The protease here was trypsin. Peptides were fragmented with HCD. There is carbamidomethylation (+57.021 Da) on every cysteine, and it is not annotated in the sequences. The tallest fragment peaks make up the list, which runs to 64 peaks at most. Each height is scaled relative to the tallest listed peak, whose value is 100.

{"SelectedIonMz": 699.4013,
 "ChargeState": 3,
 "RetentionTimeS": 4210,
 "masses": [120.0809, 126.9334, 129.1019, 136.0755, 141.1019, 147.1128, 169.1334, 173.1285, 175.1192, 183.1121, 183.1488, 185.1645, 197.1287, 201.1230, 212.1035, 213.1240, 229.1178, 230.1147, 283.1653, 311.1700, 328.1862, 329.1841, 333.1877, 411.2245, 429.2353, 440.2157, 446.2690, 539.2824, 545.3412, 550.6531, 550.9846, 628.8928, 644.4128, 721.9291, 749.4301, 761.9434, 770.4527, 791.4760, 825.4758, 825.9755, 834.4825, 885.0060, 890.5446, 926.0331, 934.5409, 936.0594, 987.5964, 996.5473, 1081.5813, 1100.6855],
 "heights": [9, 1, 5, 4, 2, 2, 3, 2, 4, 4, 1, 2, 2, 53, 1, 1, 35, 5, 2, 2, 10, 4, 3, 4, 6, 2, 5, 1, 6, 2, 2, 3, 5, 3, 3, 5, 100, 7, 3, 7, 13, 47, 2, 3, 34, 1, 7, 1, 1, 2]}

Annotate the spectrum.
175.12 [y(1)] | 333.19 [y(3)] | 446.27 [y(4)] | 545.34 [y(5)] | 644.41 [y(6)] | 791.48 [y(7)] | 890.54 [y(8)] | 987.60 [y(9)] | 1100.69 [y(10)] | 628.89 [y(11)++] | 721.93 [y(13)++] | 770.45 [y(14)++] | 834.48 [y(15)++] | 885.01 [y(16)++] | 934.54 [y(17)++] | 229.12 [b(2)] | 328.19 [b(3)] | 429.24 [b(4)] | 761.94 [y(14)-NH3++] | 825.48 [y(15)-H2O++] | 926.03 [y(17)-NH3++] | 411.22 [b(4)-H2O] | 539.28 [b(5)-H2O] | 201.12 [a(2)] | 169.13 [internal PV-CO] | 197.13 [internal PV] | 212.10 [internal TQ-H2O] | 230.11 [internal TQ] | 311.17 [internal VTQ-H2O] | 329.18 [internal VTQ] | 120.08 [immonium F]

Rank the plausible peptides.
DIVTQPGERLPVFVVLASR (near certain)

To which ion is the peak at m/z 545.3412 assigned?
m/z 545.3412 is assigned as y(5), that is, the last 5 residues (VLASR), charge 1+.

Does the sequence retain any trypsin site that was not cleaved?
The sequence shows 1: after R9.

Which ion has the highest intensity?
m/z 770.4527 is due to y(14)++, that is, the last 14 residues (PGERLPVFVVLASR), charge 2+.